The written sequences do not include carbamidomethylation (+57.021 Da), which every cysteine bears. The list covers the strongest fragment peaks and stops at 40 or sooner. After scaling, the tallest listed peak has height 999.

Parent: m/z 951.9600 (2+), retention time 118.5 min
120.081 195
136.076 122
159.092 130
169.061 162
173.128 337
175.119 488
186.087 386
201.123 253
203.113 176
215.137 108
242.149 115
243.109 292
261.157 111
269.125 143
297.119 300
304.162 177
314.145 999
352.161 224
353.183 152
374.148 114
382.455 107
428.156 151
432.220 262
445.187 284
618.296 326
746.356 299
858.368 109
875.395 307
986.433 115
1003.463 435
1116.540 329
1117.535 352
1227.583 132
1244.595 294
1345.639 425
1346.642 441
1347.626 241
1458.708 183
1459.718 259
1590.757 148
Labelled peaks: 175.119 -> y(1) | 304.162 -> y(2) | 432.220 -> y(3) | 618.296 -> y(4) | 746.356 -> y(5) | 875.395 -> y(6) | 1003.463 -> y(7) | 1116.540 -> y(8) | 1244.595 -> y(9) | 1345.639 -> y(10) | 1458.708 -> y(11) | 186.087 -> b(2) | 314.145 -> b(3) | 445.187 -> b(4) | 858.368 -> y(6)-NH3 | 986.433 -> y(7)-NH3 | 1227.583 -> y(9)-NH3 | 169.061 -> b(2)-NH3 | 297.119 -> b(3)-NH3 | 428.156 -> b(4)-NH3 | 215.137 -> LT internal | 242.149 -> QL internal | 243.109 -> NQ internal | 374.148 -> NQM internal | 159.092 -> W immonium | 1117.535 -> y(8) M+1 | 1346.642 -> y(10) M+1 | 1459.718 -> y(11) M+1
First choice: ANQMLTQLQEQWQER (confidence 99%)
Molecular formula: C80H127N25O27S | Calculated mass: 1901.9054 Da | Intensity explained: 78% | Bonds covered: 13 of 14 | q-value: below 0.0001 | Protein match: Beta-hexosaminidase (nagZ, B4EVE7) | Protein's organism: Proteus mirabilis | Measured neutral mass: 1901.905 Da | Order not shown by the fragments: A1-N2

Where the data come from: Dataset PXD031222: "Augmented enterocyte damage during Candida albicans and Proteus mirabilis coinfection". Species listed for the study: Candida albicans and Proteus mirabilis HI4320. Conditions of this sample: strain: HI4320; medium: KBM cell culture medium; treatment: none (unconditioned medium); time: 5 h. Enzymatic digestion was performed using trypsin. The instrument was Q Exactive HF.